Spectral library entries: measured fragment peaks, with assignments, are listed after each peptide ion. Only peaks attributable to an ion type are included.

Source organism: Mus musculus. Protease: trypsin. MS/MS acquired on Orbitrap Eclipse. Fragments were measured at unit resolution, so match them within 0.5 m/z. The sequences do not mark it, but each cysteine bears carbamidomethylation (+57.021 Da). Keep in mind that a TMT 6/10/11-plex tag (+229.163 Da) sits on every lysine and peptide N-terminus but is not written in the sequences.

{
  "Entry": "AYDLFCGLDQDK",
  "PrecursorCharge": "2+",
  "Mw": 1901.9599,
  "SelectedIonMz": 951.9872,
  "mz": [579.3, 376.3, 301.2, 619.3, 692.3, 273.2, 839.5, 904.4, 1284.5, 464.2, 734.4, 1064.5, 1056.5, 1324.6, 1211.6, 491.3, 971.5, 999.5, 602.3, 811.4, 580.5, 436.3, 446.2, 1169.6, 847.4, 664.3, 1141.6, 1212.7, 1285.6, 942.9, 620.3, 840.5, 377.2, 1325.5],
  "y": [100, 49, 29, 26, 23, 19, 16, 13, 12, 12, 12, 10, 10, 9, 8, 8, 8, 7, 7, 6, 6, 6, 5, 5, 4, 4, 4, 4, 3, 2, 2, 2, 2, 2],
  "ann": ["b3", "y1", "b1", "y3", "b4", "a1", "b5", "y6", "b9", "b2", "y4", "y7", "b7", "y9", "y8", "y2", "a6", "b6", "y3-17", "a5", "b3 M+1", "a2", "b2-18", "b8", "y5", "a4", "a8", "y8 M+1", "b9 M+1", "parent-18^2", "y3 M+1", "b5 M+1", "y1 M+1", "y9 M+1"]
}
Probability correct: 0.99

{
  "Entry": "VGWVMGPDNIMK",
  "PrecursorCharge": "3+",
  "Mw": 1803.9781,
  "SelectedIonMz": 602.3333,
  "mz": [376.2, 507.3, 489.3, 671.4, 572.2, 508.4, 802.4, 377.1, 672.4, 859.4, 573.4, 544.3, 329.2, 803.4, 386.3, 860.5, 643.4, 584.4, 301.2, 831.5, 1185.6, 734.3, 717.3, 1071.6, 946.6],
  "y": [100, 84, 58, 45, 38, 29, 24, 23, 22, 17, 16, 15, 13, 13, 13, 12, 11, 10, 8, 8, 8, 7, 5, 5, 4],
  "ann": ["y1", "y2", "y2-18", "b4", "b3", "y2 M+1", "b5", "y1 M+1", "b4 M+1", "b6", "b3 M+1", "a3", "b1", "b5 M+1", "b2", "b6 M+1", "a4", "b9-18^2", "a1", "y5-18", "b9", "y4", "y4-17", "b8", "y6"]
}
Probability correct: 0.99